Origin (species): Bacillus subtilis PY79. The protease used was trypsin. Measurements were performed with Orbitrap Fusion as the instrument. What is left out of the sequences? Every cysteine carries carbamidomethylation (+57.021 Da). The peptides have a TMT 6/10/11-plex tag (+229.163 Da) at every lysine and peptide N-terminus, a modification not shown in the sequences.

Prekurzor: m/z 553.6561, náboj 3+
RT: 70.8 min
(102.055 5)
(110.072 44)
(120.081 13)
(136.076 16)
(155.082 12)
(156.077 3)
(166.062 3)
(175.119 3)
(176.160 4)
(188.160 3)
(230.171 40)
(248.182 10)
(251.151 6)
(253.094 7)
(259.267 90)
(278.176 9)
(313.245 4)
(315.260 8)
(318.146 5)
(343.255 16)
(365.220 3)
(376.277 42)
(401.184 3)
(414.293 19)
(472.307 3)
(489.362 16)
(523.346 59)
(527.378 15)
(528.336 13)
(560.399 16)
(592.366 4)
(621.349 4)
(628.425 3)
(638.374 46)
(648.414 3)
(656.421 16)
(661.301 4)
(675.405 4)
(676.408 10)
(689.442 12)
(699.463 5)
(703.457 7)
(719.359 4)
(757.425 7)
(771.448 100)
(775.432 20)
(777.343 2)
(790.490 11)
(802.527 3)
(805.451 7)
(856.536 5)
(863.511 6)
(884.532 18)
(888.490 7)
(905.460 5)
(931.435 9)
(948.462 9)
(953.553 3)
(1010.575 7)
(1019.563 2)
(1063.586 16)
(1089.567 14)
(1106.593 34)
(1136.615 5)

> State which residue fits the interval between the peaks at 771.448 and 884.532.
Gap: 113.084 | Match: leucine or isoleucine (L/I) | Residue mass: 113.084

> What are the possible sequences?
IALEDLHDFK, secure

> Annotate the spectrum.
102.055 immonium E | 110.072 immonium H | 120.081 immonium F | 230.171 intact tag | 251.151 internal LH | 253.094 internal HD | 315.260 a1+ | 343.255 b1+ | 376.277 y1+ | 414.293 b2+ | 523.346 y2+ | 527.378 b3+ | 621.349 y3-NH3+ | 628.425 a4+ | 638.374 y3+ | 656.421 b4+ | 757.425 y4-H2O+ | 771.448 b5+ | 775.432 y4+ | 856.536 a6+ | 884.532 b6+ | 1136.615 b8+